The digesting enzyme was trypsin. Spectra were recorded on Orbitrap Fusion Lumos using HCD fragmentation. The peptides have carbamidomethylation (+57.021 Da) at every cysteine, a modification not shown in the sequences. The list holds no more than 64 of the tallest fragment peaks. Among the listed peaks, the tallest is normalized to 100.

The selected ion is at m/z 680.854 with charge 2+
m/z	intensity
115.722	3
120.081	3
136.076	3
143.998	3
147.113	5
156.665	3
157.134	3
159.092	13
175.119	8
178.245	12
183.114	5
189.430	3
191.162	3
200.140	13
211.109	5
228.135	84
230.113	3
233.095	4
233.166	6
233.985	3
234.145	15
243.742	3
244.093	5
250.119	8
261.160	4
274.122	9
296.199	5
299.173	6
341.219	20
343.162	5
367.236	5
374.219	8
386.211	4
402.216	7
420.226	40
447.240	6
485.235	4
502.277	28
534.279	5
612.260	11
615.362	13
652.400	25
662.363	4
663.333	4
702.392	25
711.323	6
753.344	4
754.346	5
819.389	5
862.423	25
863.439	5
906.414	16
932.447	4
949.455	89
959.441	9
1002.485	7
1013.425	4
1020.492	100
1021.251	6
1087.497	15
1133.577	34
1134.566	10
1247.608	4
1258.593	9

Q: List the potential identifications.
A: {"INIASCSLGAAQR": 0.99}

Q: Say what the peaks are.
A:
* 175.119 = y1
* 200.140 = a2
* 211.109 = b2-NH3
* 228.135 = b2
* 299.173 = internal-NIA
* 341.219 = b3
* 374.219 = y3
* 502.277 = y5
* 615.362 = y6
* 702.392 = y7
* 862.423 = y8
* 949.455 = y9
* 1002.485 = y10-H2O
* 1020.492 = y10
* 1133.577 = y11

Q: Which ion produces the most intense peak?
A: m/z 1020.492 is y10: the last 10 residues (ASCSLGAAQR), charge 1+.

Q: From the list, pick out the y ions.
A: y1, y3, y5, y6, y7, y8, y9, y10 and y11.

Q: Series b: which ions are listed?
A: b2 and b3.